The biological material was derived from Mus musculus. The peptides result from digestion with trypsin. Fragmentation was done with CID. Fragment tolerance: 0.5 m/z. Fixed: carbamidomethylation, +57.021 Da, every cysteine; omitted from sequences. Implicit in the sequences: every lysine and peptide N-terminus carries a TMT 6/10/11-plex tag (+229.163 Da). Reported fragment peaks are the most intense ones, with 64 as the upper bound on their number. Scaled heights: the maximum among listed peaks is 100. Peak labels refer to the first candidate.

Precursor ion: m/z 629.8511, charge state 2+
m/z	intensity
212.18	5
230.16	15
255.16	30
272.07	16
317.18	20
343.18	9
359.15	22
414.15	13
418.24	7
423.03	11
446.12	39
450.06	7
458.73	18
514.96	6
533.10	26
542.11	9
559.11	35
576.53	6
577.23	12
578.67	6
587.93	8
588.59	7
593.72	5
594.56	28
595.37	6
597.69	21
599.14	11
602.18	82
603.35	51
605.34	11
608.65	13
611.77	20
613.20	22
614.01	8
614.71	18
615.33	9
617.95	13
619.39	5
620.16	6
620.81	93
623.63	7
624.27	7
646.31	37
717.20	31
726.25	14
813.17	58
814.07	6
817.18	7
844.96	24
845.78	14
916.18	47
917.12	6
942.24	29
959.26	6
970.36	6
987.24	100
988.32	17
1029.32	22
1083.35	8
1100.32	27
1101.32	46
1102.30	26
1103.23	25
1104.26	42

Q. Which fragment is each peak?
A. 272.07 -> y2 | 343.18 -> y3 | 414.15 -> y4 | 542.11 -> y5 | 613.20 -> y6 | 726.25 -> y7 | 813.17 -> y8 | 942.24 -> y9 | 317.18 -> b1 | 446.12 -> b2 | 533.10 -> b3 | 646.31 -> b4 | 717.20 -> b5 | 916.18 -> b7 | 987.24 -> b8 | 514.96 -> b3-H2O | 970.36 -> b8-NH3 | 418.24 -> a2 | 817.18 -> a6 | 959.26 -> a8 | 620.81 -> precursor-H2O 2+ | 614.01 -> y6 isotope | 814.07 -> y8 isotope | 917.12 -> b7 isotope | 988.32 -> b8 isotope

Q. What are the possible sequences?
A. SESLAQAAPR
Match probability: 0.99

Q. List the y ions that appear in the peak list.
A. y2, y3, y4, y5, y6, y7, y8 and y9.